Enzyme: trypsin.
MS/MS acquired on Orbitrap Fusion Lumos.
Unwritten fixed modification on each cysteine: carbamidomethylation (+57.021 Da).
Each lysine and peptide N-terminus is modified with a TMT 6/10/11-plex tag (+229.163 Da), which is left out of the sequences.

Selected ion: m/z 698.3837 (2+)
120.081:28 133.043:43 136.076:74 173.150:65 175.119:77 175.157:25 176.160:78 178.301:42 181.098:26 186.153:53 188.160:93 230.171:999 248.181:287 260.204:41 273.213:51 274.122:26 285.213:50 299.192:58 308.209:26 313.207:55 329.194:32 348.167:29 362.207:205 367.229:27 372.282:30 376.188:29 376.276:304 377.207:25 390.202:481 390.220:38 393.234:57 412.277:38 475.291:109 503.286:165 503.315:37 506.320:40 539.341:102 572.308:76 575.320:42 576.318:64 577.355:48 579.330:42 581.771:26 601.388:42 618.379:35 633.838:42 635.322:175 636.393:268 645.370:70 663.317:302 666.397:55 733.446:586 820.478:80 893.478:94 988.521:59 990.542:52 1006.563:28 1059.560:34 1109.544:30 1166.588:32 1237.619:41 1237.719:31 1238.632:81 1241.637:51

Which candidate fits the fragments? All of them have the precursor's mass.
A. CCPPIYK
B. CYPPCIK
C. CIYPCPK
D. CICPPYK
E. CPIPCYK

CICPPYK (D). Matching b and y ions: 4 for A, 3 for B, 5 for C, 10 for D and 4 for E.

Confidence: 0.99
Peak annotations: y1 (376.276), y2 (539.341), y3 (636.393), y4 (733.446), y4^2 (367.229), y5 (893.478), y6 (1006.563), b1 (390.202), b2 (503.286), b3 (663.317), y3-H2O (618.379), a1 (362.207), a2 (475.291), a3 (635.322), int. IC (274.122), C(cam) immonium (133.043), Y immonium (136.076), whole tag (230.171)